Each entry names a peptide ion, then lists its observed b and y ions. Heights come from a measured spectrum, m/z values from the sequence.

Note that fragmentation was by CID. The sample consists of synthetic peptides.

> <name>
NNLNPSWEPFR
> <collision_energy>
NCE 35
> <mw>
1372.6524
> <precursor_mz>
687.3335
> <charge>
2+
Peak m/z	Height	annotation
918.447	100	y(7)+
1032.490	40	y(8)+
456.220	34	b(4)+
548.283	29	y(4)+
342.177	26	b(3)+
419.240	23	y(3)+
229.093	12	b(2)+
1145.574	11	y(9)+
826.384	8	b(7)+
955.427	8	b(8)+
734.362	5	y(5)+
640.305	4	b(6)+
821.394	4	y(6)+
411.201	3	y(6)++
459.727	3	y(7)++
573.291	2	y(9)++
630.312	2	y(10)++
322.187	1	y(2)+
553.273	1	b(5)+
1199.548	1	b(10)+

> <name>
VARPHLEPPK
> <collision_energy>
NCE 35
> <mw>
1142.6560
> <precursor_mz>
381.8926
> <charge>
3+
Peak m/z	Height	annotation
450.756	100	b(8)++
402.230	63	b(7)++
341.218	47	y(3)+
522.801	31	y(9)++
561.326	24	b(5)+
337.708	23	b(6)++
281.166	19	b(5)++
499.283	16	b(9)++
487.283	12	y(8)++
470.261	10	y(4)+
803.452	10	b(7)+
147.113	9	y(1)+
212.637	8	b(4)++
583.345	8	y(5)+
244.166	6	y(2)+
292.176	5	y(5)++
171.113	4	b(2)+
360.706	4	y(6)++
327.214	3	b(3)+
409.232	2	y(7)++
424.267	1	b(4)+
674.410	1	b(6)+

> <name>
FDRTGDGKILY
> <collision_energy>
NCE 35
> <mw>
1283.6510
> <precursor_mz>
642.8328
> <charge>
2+
Peak m/z	Height	annotation
552.296	100	b(10)++
495.754	42	b(9)++
692.300	24	b(6)+
877.416	22	b(8)+
990.500	19	b(9)+
511.785	11	y(9)++
593.366	11	y(5)+
295.165	8	y(2)+
439.212	7	b(8)++
577.273	4	b(5)+
419.204	3	b(3)+
749.321	3	b(7)+
408.249	2	y(3)+
520.251	2	b(4)+
866.462	1	y(8)+
1103.584	1	b(10)+

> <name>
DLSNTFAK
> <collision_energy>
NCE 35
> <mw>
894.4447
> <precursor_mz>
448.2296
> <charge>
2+
Peak m/z	Height	annotation
667.341	100	y(6)+
229.118	31	b(2)+
430.193	7	b(4)+
580.309	7	y(5)+
316.150	4	b(3)+
466.266	3	y(4)+
749.346	3	b(7)+
147.113	2	y(1)+
218.150	2	y(2)+
334.174	2	y(6)++
365.218	1	y(3)+
390.716	1	y(7)++
678.309	1	b(6)+

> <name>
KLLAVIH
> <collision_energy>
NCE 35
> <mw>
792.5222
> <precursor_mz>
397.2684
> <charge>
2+
Peak m/z	Height	annotation
552.350	100	y(5)+
665.434	97	y(6)+
156.077	54	y(1)+
638.460	52	b(6)+
439.266	23	y(4)+
269.161	22	y(2)+
525.376	14	b(5)+
242.186	13	b(2)+
368.229	9	y(3)+
355.270	7	b(3)+
426.307	4	b(4)+

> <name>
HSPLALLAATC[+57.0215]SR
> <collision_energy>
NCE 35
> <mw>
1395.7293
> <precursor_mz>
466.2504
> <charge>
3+
Peak m/z	Height	annotation
402.242	100	b(8)++
366.724	69	b(7)++
488.285	66	b(10)++
437.761	65	b(9)++
619.356	60	b(6)+
523.229	46	y(4)+
594.266	45	y(5)+
422.182	32	y(3)+
665.304	23	y(6)+
732.440	21	b(7)+
310.182	15	b(6)++
262.151	14	y(2)+
333.155	11	y(6)++
389.697	11	y(7)++
568.300	11	b(11)++
446.239	9	y(8)++
506.272	8	b(5)+
435.235	6	b(4)+
611.816	6	b(12)++
803.477	6	b(8)+
175.119	4	y(1)+
297.637	4	y(5)++
253.640	3	b(5)++
630.342	3	y(12)++
225.098	2	b(2)+
538.300	2	y(10)++
586.826	2	y(11)++
778.388	2	y(7)+
874.515	2	b(9)+

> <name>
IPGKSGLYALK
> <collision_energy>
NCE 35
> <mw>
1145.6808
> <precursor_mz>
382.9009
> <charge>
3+
Peak m/z	Height	annotation
517.306	100	y(10)++
468.779	10	y(9)++
211.144	1	b(2)+

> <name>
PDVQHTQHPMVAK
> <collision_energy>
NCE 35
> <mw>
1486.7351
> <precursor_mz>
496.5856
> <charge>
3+
Peak m/z	Height	annotation
695.848	100	y(12)++
671.322	92	b(12)++
638.335	80	y(11)++
545.312	52	y(5)+
635.803	48	b(11)++
472.223	43	b(8)++
456.242	38	y(8)++
524.771	32	y(9)++
213.087	25	b(2)+
586.269	25	b(10)++
448.259	22	y(4)+
577.273	20	b(5)+
682.370	20	y(6)+
341.689	18	y(6)++
440.214	18	b(4)+
403.693	15	b(7)++
678.321	15	b(6)+
339.664	12	b(6)++
806.379	12	b(7)+
273.159	10	y(5)++
312.155	10	b(3)+
147.113	8	y(1)+
317.218	8	y(3)+
405.718	8	y(7)++
588.801	8	y(10)++
943.438	8	b(8)+
218.150	5	y(2)+
289.140	5	b(5)++
520.749	5	b(9)++
810.429	5	y(7)+
911.477	5	y(8)+

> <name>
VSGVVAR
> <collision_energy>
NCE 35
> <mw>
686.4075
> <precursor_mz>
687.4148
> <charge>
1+
Peak m/z	Height	annotation
343.198	100	b(4)+
244.129	48	b(3)+
442.266	44	b(5)+
501.314	36	y(5)+
513.303	25	b(6)+
246.156	10	y(2)+
588.346	10	y(6)+
345.224	8	y(3)+
444.293	7	y(4)+

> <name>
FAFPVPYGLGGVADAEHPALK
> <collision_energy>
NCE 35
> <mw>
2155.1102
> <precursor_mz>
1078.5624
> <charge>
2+
Peak m/z	Height	annotation
797.915	100	y(16)++
895.975	91	y(18)++
1594.822	75	y(16)+
969.510	56	y(19)++
1164.601	30	y(12)+
1334.706	19	y(14)+
951.489	17	y(9)+
765.425	15	y(7)+
428.287	13	y(4)+
992.524	12	b(9)+
562.302	11	b(5)+
1107.579	10	y(11)+
948.968	9	b(19)++
1277.685	9	y(13)+
1728.838	9	b(17)+
880.452	8	y(8)+
822.419	7	b(7)+
1050.558	7	y(10)+
565.346	6	y(5)+
1205.635	6	b(12)+
1005.028	5	y(20)++
1790.944	5	y(18)+
1049.546	4	b(10)+
1391.699	4	b(14)+
463.234	3	b(4)+
667.857	3	y(14)++
694.388	3	y(6)+
847.449	3	y(17)++
879.440	3	b(8)+
1497.770	3	y(15)+
1591.779	3	b(16)+
749.388	2	y(15)++
1276.672	2	b(13)+
1693.891	2	y(17)+
1106.567	1	b(11)+
1462.737	1	b(15)+

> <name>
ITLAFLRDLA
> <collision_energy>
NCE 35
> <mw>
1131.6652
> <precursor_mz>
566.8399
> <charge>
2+
Peak m/z	Height	annotation
522.316	100	b(9)++
734.420	33	y(6)+
930.541	33	b(8)+
510.298	26	y(9)++
918.541	26	y(8)+
465.774	21	b(8)++
587.351	18	y(5)+
805.457	18	y(7)+
546.329	16	b(5)+
474.267	15	y(4)+
815.514	12	b(7)+
399.260	11	b(4)+
459.774	8	y(8)++
215.139	6	b(2)+
203.139	5	y(2)+
659.413	5	b(6)+
328.223	3	b(3)+
1019.588	3	y(9)+
318.166	2	y(3)+
367.713	2	y(6)++
403.232	2	y(7)++
408.261	2	b(7)++
1043.625	2	b(9)+

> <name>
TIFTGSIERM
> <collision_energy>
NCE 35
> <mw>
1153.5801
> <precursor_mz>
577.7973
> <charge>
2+
Peak m/z	Height	annotation
940.456	100	y(8)+
470.731	51	y(8)++
503.272	40	b(9)++
692.340	34	y(6)+
793.387	31	y(7)+
215.139	30	b(2)+
435.202	17	y(3)+
463.255	13	b(4)+
635.318	13	y(5)+
362.207	11	b(3)+
548.286	9	y(4)+
1005.536	9	b(9)+
306.159	7	y(2)+
520.277	4	b(5)+
720.393	3	b(7)+
849.435	3	b(8)+
607.309	2	b(6)+
527.273	1	y(9)++